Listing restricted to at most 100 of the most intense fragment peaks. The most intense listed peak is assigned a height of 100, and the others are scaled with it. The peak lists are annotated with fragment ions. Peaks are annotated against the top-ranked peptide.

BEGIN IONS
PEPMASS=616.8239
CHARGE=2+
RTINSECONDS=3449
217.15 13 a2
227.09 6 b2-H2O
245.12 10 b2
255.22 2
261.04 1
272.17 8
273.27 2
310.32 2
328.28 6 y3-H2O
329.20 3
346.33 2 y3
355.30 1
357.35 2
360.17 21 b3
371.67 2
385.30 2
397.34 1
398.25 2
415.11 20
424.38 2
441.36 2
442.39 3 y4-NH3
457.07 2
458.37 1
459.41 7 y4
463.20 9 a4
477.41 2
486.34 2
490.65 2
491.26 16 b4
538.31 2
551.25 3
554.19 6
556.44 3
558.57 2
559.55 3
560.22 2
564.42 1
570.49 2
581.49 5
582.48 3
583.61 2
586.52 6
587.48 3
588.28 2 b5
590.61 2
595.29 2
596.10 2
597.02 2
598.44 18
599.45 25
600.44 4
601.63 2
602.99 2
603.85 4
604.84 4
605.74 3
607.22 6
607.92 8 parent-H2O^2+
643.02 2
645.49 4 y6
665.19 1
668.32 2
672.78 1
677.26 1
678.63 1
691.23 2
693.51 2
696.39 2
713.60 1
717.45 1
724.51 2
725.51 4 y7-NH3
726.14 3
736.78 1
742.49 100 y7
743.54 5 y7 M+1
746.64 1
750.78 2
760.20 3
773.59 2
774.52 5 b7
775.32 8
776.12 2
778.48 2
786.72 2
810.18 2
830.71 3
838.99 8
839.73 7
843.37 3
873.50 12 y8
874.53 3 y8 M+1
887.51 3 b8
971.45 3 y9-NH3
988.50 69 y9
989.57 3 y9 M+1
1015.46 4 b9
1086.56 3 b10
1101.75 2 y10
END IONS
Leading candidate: MIDMPSVLQAK 99%
Formula: C53H93N13O16S2 | Theoretical neutral mass: 1231.6305 Da | Mass error: +2.3 ppm | Explained intensity: 57% | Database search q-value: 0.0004

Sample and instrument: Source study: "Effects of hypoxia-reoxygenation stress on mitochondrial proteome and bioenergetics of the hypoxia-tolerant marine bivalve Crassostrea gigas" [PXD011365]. Sample: Magallana gigas. Recorded for this sample: material: gill mitochondria. The protease here was trypsin. Note that fragmentation was by CID. Fragments were measured at unit resolution, so match them within 0.5 m/z.